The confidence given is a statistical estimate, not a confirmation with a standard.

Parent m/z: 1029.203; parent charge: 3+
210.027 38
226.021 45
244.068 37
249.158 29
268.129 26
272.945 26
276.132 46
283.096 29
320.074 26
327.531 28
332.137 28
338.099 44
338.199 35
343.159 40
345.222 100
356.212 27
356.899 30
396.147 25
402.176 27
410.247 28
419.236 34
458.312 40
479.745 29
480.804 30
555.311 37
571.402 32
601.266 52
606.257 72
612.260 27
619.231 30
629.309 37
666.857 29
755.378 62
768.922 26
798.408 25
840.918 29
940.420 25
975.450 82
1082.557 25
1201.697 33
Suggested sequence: FQNIDSGNVPTISGVNEISSNNNILLGLR - uncertain
Peak labels:
mz,ion
345.222,y3
975.450,b9
601.266,b5-NH3
276.132,b2
343.159,internal-NID
458.312,y4
555.311,internal-PTISGV
571.402,y5

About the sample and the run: Sample species: Saccharomyces cerevisiae. Sample details: material: mitochondria. Protease used: trypsin. These spectra were measured on impact II. Fragment peaks have been charge-reduced to 1+ wherever their charge could be determined.